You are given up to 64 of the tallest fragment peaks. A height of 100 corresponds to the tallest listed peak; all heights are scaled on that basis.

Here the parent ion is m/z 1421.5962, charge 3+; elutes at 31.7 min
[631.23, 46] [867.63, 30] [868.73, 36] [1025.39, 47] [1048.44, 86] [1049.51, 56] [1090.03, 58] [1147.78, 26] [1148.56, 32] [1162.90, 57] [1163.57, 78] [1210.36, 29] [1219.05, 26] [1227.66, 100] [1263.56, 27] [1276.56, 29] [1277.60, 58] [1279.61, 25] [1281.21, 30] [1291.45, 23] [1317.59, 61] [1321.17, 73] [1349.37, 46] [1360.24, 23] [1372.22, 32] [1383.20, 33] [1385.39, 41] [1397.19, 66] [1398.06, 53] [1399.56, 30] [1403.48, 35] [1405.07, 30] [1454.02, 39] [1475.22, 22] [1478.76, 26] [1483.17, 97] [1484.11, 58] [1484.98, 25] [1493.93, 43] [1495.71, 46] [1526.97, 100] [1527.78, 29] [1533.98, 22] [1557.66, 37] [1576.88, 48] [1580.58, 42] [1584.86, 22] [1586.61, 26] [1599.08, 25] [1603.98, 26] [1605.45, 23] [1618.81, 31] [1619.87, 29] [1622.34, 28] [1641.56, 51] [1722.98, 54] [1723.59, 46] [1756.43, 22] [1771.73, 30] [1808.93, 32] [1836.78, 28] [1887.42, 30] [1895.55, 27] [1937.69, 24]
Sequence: ESQETQDYNDSPVEDAEFEDVTDEN(+0.98)VEVGEEVDEDKK - 65% or something unlisted - 35%
Neutral mass: 4261.767 Da
Identified fragments: y9 1048.44 | y10 1147.78 | y11 1276.56 | y18^2 1025.39 | y19^2 1090.03 | y20^2 1163.57 | y22^2 1263.56 | y23^2 1321.17 | y24^2 1385.39 | y27^2 1526.97 | y28^2 1584.86 | y29^2 1641.56 | y30^2 1722.98 | y33^2 1895.55 | b10 1210.36 | b17 1937.69 | y21-H2O^2 1219.05 | y31-H2O^2 1771.73 | b11-H2O 1279.61 | b28-H2O^2 1599.08 | y9 M+1 1049.51

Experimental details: The sample was sourced from Eubacterium limosum. Experimental condition: strain: ATCC 8486; genome: CP019962.1; material: cells; treatment: gamma-butyrobetaine as growth substrate; dose: 50 mM; medium: defined anaerobic low salt medium. The protein sample was treated with trypsin for digestion. Measurements were performed with Orbitrap Fusion as the instrument. Fragments were measured at unit resolution, so match them within 0.5 m/z.